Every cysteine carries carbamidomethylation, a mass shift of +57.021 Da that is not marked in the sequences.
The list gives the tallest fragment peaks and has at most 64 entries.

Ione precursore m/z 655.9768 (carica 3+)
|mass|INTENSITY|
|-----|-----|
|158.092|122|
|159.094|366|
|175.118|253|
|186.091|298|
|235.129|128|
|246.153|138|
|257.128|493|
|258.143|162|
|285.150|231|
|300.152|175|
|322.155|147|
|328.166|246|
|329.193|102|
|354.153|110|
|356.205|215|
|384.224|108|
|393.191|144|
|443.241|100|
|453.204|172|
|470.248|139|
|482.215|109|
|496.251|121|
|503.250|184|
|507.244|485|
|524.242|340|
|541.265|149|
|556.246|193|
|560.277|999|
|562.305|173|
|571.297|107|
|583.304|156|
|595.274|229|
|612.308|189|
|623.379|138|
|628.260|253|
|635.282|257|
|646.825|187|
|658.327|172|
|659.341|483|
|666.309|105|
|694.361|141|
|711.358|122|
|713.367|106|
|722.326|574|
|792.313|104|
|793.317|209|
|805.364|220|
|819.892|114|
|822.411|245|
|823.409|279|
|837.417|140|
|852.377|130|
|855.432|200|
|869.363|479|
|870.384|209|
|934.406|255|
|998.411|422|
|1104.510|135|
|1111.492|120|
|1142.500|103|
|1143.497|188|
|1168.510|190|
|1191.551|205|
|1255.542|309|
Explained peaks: 175.12 -> y1, 322.16 -> y2, 393.19 -> y3, 507.24 -> y4, 635.28 -> y5, 722.33 -> y6, 869.36 -> y7, 998.41 -> y8, 1111.49 -> y9, 556.25 -> y9(2+), 1168.51 -> y10, 1255.54 -> y11, 819.89 -> y16(2+), 257.13 -> b3, 328.17 -> b4, 541.27 -> b7, 612.31 -> b8, 855.43 -> b11, 158.09 -> y1-NH3, 329.19 -> y3-CH4SO, 571.30 -> y5-CH4SO, 658.33 -> y6-CH4SO, 805.36 -> y7-CH4SO, 934.41 -> y8-CH4SO, 1104.51 -> y10-CH4SO, 1191.55 -> y11-CH4SO, 524.24 -> b7-NH3, 595.27 -> b8-NH3, 694.36 -> b9-NH3, 837.42 -> b11-H2O, 258.14 -> int. AVS
Proposed peptides:
- AANAGGVAVSGLEM[+15.9949]SQNAM[+15.9949]R | very high, 99%
Elemental formula: C77H132N26O30S2 | Calculated monoisotopic mass: 1964.9044 Da | Precursor mass error: +2.1 ppm | Bond coverage: 15 of 19 | Measured neutral mass: 1964.909 Da | Residues whose order the peaks leave open: A1-N3, G5-V7

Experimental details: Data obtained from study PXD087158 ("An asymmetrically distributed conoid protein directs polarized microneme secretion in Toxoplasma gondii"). Material from Toxoplasma gondii ME49 was analysed. Conditions of this sample: extract: streptavidin enrichment of biotinylated proteins, in-gel tryptic digest. The protease here was trypsin.